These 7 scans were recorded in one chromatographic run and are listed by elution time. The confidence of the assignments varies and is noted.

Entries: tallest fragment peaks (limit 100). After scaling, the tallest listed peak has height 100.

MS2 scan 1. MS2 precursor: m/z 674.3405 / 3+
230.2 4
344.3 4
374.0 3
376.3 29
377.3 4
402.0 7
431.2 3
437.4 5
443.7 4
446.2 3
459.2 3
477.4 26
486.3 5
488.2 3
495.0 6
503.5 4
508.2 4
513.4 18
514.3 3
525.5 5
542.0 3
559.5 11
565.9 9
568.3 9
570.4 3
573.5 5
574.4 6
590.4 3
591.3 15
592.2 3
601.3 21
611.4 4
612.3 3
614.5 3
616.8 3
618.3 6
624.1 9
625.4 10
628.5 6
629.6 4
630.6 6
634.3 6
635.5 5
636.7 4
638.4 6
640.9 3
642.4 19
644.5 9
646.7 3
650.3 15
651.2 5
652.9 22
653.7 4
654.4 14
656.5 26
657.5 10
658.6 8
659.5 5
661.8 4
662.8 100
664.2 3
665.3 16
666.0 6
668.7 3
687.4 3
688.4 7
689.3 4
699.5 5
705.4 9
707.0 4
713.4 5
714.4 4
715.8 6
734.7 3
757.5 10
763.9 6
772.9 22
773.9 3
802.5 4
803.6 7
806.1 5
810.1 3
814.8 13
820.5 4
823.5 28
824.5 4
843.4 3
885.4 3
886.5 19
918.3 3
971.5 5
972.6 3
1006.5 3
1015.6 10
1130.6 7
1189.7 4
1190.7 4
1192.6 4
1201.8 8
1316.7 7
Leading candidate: [+229.1629]-LAVDEEEN[+0.9840]ADNNTK[+229.1629]
How sure: 99%
Modifications: a TMT 6/10/11-plex tag on the N-terminus, deamidation on N8 and a TMT 6/10/11-plex tag on K14 | Chemical formula: C78[13C]8H139N19[15N]2O34 | Measured neutral mass: 2020.000 Da | Residues the ladder does not order: L1-V3
Fragment assignments: {"376.3": "y1 +K[+229.1629]", "477.4": "y2 +T", "591.3": "y3 +N", "705.4": "y4 +N", "820.5": "y5 +D", "1006.5": "y7 +N[+0.9840]A", "568.3": "y8++ +E", "513.4": "b3 +[+229.1629]-LAV", "628.5": "b4 +D", "757.5": "b5 +E", "886.5": "b6 +E", "1015.6": "b7 +E", "1130.6": "b8 +N[+0.9840]", "565.9": "b8++", "601.3": "b9++ +A", "1316.7": "b10 +D", "715.8": "b11++ +N", "772.9": "b12++ +N", "823.5": "b13++ +T", "687.4": "y4-H2O", "559.5": "y8-H2O++", "377.3": "y1 isotope", "514.3": "b3 isotope", "592.2": "y3 isotope"}

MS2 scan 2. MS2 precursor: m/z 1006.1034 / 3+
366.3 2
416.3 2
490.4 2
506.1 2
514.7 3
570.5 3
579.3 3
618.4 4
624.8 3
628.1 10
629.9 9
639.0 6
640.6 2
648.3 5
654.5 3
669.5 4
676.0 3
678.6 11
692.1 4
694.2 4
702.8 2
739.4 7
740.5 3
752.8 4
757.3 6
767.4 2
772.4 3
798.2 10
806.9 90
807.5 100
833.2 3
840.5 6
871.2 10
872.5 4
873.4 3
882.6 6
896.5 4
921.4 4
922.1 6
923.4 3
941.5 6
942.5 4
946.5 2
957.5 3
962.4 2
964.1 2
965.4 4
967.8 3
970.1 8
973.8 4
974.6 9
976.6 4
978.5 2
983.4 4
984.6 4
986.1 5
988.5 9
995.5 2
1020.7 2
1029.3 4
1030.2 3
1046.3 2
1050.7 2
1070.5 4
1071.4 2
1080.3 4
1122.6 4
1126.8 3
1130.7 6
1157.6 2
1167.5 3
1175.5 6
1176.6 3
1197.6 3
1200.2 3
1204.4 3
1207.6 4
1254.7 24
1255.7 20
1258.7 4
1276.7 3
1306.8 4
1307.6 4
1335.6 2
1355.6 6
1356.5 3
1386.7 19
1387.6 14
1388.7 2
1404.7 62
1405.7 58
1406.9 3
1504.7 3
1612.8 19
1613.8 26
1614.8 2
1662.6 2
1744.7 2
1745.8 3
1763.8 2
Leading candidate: [+229.1629]-SS[+79.9663]SSVTTSETQPC[+57.0215]TPSSSDYSDLQR
How sure: 45%
Alternative assignments: [+229.1629]-S[+79.9663]SSSVTTSETQPC[+57.0215]TPSSSDYSDLQR (40%); [+229.1629]-SSS[+79.9663]SVTTSETQPC[+57.0215]TPSSSDYSDLQR (10%)
Measured neutral mass: 3015.288 Da
Fragment assignments (top candidate): {"416.3": "y3 +LQR", "618.4": "y5 +SD", "896.5": "y7 +DY", "983.4": "y8 +S", "1070.5": "y9 +S", "1157.6": "y10 +S", "1254.7": "y11 +P", "628.1": "y11++", "1355.6": "y12 +T", "678.6": "y12++", "1612.8": "y14 +PC[+57.0215]", "806.9": "y14++", "871.2": "y15++ +Q", "986.1": "y17++ +ET", "1130.7": "y20++ +TTS", "757.3": "b5", "1175.5": "b9", "1276.7": "b10 +T", "1404.7": "b11 +Q", "798.2": "y14-H2O++", "629.9": "b10-H2O++", "1306.8": "b11-H3PO4", "1386.7": "b11-H2O", "1744.7": "b14-H2O", "1071.4": "y9 isotope", "1176.6": "b9 isotope", "1255.7": "y11 isotope", "1307.6": "b11-H3PO4 isotope", "1356.5": "y12 isotope", "1405.7": "b11 isotope"}

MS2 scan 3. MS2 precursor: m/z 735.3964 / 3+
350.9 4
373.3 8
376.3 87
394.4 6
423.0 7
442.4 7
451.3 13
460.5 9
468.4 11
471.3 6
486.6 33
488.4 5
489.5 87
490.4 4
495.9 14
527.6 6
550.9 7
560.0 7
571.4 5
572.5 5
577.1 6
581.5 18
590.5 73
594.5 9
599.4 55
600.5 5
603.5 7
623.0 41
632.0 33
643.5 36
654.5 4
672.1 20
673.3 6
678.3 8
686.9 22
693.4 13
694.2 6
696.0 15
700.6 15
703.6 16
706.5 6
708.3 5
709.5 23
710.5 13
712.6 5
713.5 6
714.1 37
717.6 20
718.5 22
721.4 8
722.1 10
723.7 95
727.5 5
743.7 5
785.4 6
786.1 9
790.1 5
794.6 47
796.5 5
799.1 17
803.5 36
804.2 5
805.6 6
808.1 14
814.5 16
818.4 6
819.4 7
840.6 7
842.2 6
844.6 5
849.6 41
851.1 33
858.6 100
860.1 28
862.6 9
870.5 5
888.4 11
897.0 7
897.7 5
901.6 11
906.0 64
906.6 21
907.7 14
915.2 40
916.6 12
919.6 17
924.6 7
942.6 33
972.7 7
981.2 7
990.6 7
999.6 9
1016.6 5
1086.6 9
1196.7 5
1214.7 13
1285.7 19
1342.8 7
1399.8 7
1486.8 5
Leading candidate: TAAELLQSQGSQAGGSQTLK[+229.1629]
How sure: 99%
Modifications: a TMT 6/10/11-plex tag on K20 | Chemical formula: C89[13C]4H159N26[15N]O34 | Measured neutral mass: 2203.167 Da | Residues the ladder does not order: T1-A2
Fragment assignments: {"376.3": "y1 +K[+229.1629]", "489.5": "y2 +L", "590.5": "y3 +T", "718.5": "y4 +Q", "805.6": "y5 +S", "862.6": "y6 +G", "919.6": "y7 +G", "460.5": "y7++", "990.6": "y8 +A", "495.9": "y8++", "560.0": "y9++ +Q", "603.5": "y10++ +S", "632.0": "y11++ +G", "696.0": "y12++ +Q", "803.5": "y14++ +QS", "860.1": "y15++ +L", "916.6": "y16++ +L", "981.2": "y17++ +E", "1016.6": "y18++ +A", "373.3": "b4", "599.4": "b6 +LL", "727.5": "b7 +Q", "814.5": "b8 +S", "942.6": "b9 +Q", "999.6": "b10 +G", "1086.6": "b11 +S", "1214.7": "b12 +Q", "1285.7": "b13 +A", "643.5": "b13++", "1342.8": "b14 +G", "672.1": "b14++", "1399.8": "b15 +G", "1486.8": "b16 +S", "808.1": "b17++ +Q", "858.6": "b18++ +T", "915.2": "b19++ +L", "844.6": "y6-H2O", "901.6": "y7-H2O", "594.5": "y10-H2O++", "686.9": "y12-H2O++", "468.4": "b5-H2O", "581.5": "b6-H2O", "709.5": "b7-H2O", "796.5": "b8-H2O", "924.6": "b9-H2O", "1196.7": "b12-H2O", "799.1": "b17-H2O++", "849.6": "b18-H2O++", "906.0": "b19-H2O++", "571.4": "a6", "700.6": "b15++ or y4-H2O", "490.4": "y2 isotope", "600.5": "b6 isotope", "710.5": "b7-H2O isotope"}

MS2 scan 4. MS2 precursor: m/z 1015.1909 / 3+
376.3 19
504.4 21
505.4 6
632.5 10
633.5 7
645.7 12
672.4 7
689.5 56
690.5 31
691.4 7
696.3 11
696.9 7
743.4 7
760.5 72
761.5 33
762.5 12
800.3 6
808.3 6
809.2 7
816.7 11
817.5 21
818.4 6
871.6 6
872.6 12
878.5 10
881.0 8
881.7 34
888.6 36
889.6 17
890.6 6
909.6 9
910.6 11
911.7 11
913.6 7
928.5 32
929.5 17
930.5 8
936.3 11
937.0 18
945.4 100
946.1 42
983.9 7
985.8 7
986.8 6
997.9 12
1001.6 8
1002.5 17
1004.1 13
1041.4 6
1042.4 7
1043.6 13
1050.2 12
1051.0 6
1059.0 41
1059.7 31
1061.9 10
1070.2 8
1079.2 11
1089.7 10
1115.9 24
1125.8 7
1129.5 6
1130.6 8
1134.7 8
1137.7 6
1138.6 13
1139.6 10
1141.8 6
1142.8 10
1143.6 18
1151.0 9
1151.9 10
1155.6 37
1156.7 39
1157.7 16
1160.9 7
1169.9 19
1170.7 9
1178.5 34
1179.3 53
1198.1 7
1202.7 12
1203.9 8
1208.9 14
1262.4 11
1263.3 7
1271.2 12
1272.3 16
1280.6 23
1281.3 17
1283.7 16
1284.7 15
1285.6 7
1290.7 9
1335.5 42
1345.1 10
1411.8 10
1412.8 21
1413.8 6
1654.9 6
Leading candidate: VSGLQGSDALNIQQNQTSGGSLQAGQQK[+229.1629]
How sure: 99%
Modifications: a TMT 6/10/11-plex tag on K28 | Chemical formula: C122[13C]4H212N39[15N]O47 | Measured neutral mass: 3042.551 Da | Residues the ladder does not order: V1-Q5, G6-D8, A9-L10, N11-I12, N15-T17, G19-L22
Fragment assignments: {"376.3": "y1 +K[+229.1629]", "504.4": "y2 +Q", "632.5": "y3 +Q", "689.5": "y4 +G", "760.5": "y5 +A", "888.6": "y6 +Q", "1202.7": "y10", "645.7": "y11++ +S", "881.0": "y15++", "945.4": "y16++ +Q", "1059.0": "y18++ +NI", "1151.0": "y20++ +AL", "1280.6": "y23++ +GSD", "928.5": "b10", "1155.6": "b12 +NI", "1283.7": "b13 +Q", "1411.8": "b14 +Q", "1142.8": "b23++", "1178.5": "b24++ +A", "672.4": "y4-NH3", "743.4": "y5-NH3", "871.6": "y6-NH3", "1141.8": "y20-H2O++", "910.6": "b10-H2O", "1137.7": "b12-H2O", "1138.6": "b12-NH3", "1001.6": "y7 or y17++", "505.4": "y2 isotope", "690.5": "y4 isotope", "761.5": "y5 isotope", "889.6": "y6 isotope", "929.5": "b10 isotope", "1139.6": "b12-NH3 isotope", "1284.7": "b13 isotope"}

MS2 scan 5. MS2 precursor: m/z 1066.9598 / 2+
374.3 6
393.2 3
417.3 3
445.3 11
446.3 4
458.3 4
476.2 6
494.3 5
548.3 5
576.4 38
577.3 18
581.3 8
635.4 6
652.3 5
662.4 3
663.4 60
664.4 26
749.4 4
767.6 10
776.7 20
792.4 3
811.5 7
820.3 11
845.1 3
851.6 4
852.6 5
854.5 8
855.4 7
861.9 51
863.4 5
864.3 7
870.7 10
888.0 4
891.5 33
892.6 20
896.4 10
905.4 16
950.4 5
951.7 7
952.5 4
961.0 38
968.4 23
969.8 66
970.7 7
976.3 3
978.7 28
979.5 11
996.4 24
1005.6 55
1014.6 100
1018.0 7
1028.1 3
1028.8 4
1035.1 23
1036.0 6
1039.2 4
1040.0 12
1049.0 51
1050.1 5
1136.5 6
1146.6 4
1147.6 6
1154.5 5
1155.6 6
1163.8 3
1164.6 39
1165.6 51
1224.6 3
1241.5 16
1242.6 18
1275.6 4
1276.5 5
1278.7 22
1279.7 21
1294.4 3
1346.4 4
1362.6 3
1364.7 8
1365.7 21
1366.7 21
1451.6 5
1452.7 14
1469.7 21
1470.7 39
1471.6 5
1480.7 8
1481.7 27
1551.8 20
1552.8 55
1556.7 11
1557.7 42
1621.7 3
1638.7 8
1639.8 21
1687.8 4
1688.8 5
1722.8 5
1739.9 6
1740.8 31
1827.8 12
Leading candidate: [+229.1629]-SGAMSPMSWNSDASTSEAS as its M+1 isotope
How sure: 90%
Alternative assignments: [+229.1629]-SGAMSPMSWN[+0.9840]SDASTSEAS (10%)
Modifications: a TMT 6/10/11-plex tag on the N-terminus | Chemical formula: C83[13C]4H135N22[15N]O35S2 | Measured neutral mass: 2131.905 Da (M+1 peak) | Residues the ladder does not order: S1-G2, P6-M7, S16-S19
Fragment assignments (top candidate): {"393.2": "y4", "494.3": "y5 +T", "581.3": "y6 +S", "652.3": "y7 +A", "854.5": "y9 +SD", "968.4": "y10 +N", "1154.5": "y11 +W", "1241.5": "y12 +S", "1469.7": "y14 +PM", "1556.7": "y15 +S", "1687.8": "y16 +M", "374.3": "b2 +[+229.1629]-SG", "445.3": "b3 +A", "576.4": "b4 +M", "663.4": "b5 +S", "891.5": "b7 +PM", "1164.6": "b9 +SW", "1278.7": "b10 +N", "1365.7": "b11 +S", "1480.7": "b12 +D", "1551.8": "b13 +A", "1638.7": "b14 +S", "1739.9": "b15 +T", "476.2": "y5-H2O", "749.4": "y8-H2O", "1136.5": "y11-H2O", "1224.6": "y12-NH3", "1451.6": "y14-H2O", "1146.6": "b9-H2O", "1621.7": "b14-NH3", "1722.8": "b15-NH3", "417.3": "a3", "548.3": "a4", "635.4": "a5", "863.4": "a7", "1452.7": "y14-NH3 or a12", "446.3": "b3 isotope", "577.3": "b4 isotope", "664.4": "b5 isotope", "892.6": "b7 isotope", "1279.7": "b10 isotope", "1366.7": "b11 isotope", "1688.8": "y16 isotope"}

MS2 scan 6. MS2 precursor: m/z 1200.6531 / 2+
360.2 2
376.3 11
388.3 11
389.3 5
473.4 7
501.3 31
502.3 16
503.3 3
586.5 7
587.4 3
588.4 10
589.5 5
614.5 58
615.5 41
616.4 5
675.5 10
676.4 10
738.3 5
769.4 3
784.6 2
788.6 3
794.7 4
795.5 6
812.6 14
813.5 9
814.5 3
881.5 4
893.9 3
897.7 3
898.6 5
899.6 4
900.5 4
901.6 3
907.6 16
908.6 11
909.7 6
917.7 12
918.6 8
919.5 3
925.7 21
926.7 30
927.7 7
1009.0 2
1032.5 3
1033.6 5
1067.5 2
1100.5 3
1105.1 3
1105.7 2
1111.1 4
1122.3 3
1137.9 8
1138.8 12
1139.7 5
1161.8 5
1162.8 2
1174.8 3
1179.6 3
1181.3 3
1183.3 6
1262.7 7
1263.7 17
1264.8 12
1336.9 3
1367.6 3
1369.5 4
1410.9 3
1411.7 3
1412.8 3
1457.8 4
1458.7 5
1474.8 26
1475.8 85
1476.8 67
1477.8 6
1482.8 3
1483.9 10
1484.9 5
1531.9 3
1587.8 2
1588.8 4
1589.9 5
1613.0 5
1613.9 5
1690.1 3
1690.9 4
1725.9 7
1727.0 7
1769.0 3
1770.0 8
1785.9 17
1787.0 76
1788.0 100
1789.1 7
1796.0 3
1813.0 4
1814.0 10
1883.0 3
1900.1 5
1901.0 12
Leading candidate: [+229.1629]-SALLPTIPDTEDEISPDK[+229.1629] as its M+1 isotope
How sure: 99%
Modifications: a TMT 6/10/11-plex tag on the N-terminus and a TMT 6/10/11-plex tag on K18 | Chemical formula: C100[13C]8H177N21[15N]2O37 | Measured neutral mass: 2399.292 Da (M+1 peak) | Residues the ladder does not order: S1-A2, P5-T6, P8-D9, P16-D17
Fragment assignments: {"376.3": "y1 +K[+229.1629]", "588.4": "y3 +PD", "675.5": "y4 +S", "788.6": "y5 +I", "917.7": "y6 +E", "1032.5": "y7 +D", "1161.8": "y8 +E", "1262.7": "y9 +T", "1474.8": "y11 +PD", "1587.8": "y12 +I", "1785.9": "y14 +PT", "388.3": "b2 +[+229.1629]-SA", "501.3": "b3 +L", "614.5": "b4 +L", "812.6": "b6 +PT", "925.7": "b7 +I", "1137.9": "b9 +PD", "1482.8": "b12 +TED", "1457.8": "y11-NH3", "1769.0": "y14-NH3", "907.6": "b7-H2O", "586.5": "a4", "784.6": "a6", "897.7": "a7", "589.5": "y3 isotope", "813.5": "b6 isotope", "908.6": "b7-H2O isotope", "918.6": "y6 isotope", "1162.8": "y8 isotope"}

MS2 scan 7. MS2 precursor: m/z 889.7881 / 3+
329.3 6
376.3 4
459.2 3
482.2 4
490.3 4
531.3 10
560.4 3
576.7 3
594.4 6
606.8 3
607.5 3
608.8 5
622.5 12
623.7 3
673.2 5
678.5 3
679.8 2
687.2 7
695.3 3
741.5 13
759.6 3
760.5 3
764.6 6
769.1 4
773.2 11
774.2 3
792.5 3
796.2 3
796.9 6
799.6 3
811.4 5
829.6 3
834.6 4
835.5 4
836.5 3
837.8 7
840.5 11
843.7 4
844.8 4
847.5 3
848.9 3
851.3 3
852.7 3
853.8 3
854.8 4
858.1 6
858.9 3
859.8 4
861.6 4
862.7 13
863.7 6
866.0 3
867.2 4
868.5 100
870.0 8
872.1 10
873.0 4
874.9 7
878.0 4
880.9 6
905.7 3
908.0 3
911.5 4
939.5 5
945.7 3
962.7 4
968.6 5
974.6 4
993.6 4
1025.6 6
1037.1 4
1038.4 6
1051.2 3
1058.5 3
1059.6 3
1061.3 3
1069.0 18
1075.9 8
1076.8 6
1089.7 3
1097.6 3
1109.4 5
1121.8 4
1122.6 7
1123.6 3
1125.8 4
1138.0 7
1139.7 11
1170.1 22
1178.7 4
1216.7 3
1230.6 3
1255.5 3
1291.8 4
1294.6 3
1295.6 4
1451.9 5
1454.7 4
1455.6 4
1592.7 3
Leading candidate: [+229.1629]-VPPVLQVLHC[+57.0215]GDESM[+15.9949]LDIGGER as its M+1 isotope
How sure: 98%
Modifications: a TMT 6/10/11-plex tag on the N-terminus, carbamidomethylation on C10 and oxidation on M15 | Chemical formula: C111[13C]4H189N30[15N]O37S2 | Measured neutral mass: 2666.342 Da (M+1 peak) | Residues the ladder does not order: P2-V4, L5-V7, G11-D12, S14-D17, I18-R22
Fragment assignments: {"531.3": "y5", "993.6": "y9", "1122.6": "y10 +E", "1294.6": "y12 +GD", "1454.7": "y13 +C[+57.0215]", "329.3": "b1 +[+229.1629]-V", "622.5": "b4 +PPV", "962.7": "b7 +LQV", "1075.9": "b8 +L", "773.2": "b12++", "1069.0": "b17++", "741.5": "y7-H2O", "872.1": "b14-H2O++", "1076.8": "b8 isotope", "1123.6": "y10 isotope", "1455.6": "y13 isotope"}

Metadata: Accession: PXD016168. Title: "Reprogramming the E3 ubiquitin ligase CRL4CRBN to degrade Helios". Sample: Homo sapiens. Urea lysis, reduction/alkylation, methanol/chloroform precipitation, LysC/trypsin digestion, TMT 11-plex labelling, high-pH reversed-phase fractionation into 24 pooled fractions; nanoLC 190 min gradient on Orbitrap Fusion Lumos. Conditions of this sample: run type: fraction series; strain: Jurkat; material: cells; health: T-cell acute lymphoblastic leukemia cell line; time: 4 hours; tmt channels: vehicle (DMSO) x3, ALV1 1 µM, ALV2 1 µM; fraction: 21. The peptides result from digestion with trypsin. Instrument: Orbitrap Fusion Lumos, CID. Low-resolution MS/MS; allow 0.5 m/z on fragment masses.